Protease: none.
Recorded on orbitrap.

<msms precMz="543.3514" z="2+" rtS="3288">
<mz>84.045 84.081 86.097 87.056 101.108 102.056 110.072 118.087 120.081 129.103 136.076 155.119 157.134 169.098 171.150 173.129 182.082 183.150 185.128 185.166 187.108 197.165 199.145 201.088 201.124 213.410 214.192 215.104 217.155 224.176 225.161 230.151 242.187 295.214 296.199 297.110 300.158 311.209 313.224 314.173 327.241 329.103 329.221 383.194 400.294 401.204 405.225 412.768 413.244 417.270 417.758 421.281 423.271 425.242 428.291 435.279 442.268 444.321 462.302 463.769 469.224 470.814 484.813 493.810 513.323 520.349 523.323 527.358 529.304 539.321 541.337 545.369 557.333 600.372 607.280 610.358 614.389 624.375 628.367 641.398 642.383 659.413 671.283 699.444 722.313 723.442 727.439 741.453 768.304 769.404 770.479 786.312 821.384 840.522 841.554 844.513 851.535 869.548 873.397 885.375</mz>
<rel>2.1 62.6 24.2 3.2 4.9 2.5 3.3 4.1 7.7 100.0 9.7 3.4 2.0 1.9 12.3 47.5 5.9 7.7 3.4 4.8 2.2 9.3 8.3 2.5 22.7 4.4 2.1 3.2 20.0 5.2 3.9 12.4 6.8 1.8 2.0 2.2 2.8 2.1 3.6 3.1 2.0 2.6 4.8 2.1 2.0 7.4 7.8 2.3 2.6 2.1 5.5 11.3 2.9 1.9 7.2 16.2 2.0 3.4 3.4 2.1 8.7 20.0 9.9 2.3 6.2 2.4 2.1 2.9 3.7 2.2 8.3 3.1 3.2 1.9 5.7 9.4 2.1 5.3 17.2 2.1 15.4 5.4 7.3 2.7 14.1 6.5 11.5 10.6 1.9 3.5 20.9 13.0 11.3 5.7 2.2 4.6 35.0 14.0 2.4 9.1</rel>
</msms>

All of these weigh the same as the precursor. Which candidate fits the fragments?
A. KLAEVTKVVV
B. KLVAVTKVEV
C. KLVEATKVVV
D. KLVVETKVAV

A; KLAEVTKVVV. Ion matches (b and y): 14 for A, 4 for B, 12 for C and 4 for D.

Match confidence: 99%
Annotated peaks: 84.05 (imm E-H2O) | 84.08 (imm K-NH3) | 86.10 (imm L/I) | 101.11 (a1) | 102.06 (imm E) | 118.09 (y1) | 199.15 (y2-H2O) | 214.19 (a2) | 217.16 (y2) | 224.18 (b2-H2O) | 225.16 (b2-NH3) | 242.19 (b2) | 295.21 (b3-H2O) | 296.20 (b3-NH3) | 300.16 (AEV internal) | 311.21 (VTK-H2O internal) | 313.22 (b3) | 314.17 (LAE internal) | 327.24 (KVV internal) | 329.22 (VTK internal) | 401.20 (AEVT internal) | 413.24 (LAEV internal) | 425.24 (b4-NH3) | 428.29 (VTKV internal) | 435.28 (b8²⁺) | 442.27 (b4) | 444.32 (y4) | 484.81 (b9²⁺) | 523.32 (b5-H2O) | 527.36 (y5-H2O) | 541.34 (b5) | 545.37 (y5) | 614.39 (a6) | 624.38 (b6-H2O) | 642.38 (b6) | 770.48 (b7) | 841.55 (a8) | 844.51 (y8) | 851.54 (b8-H2O) | 869.55 (b8)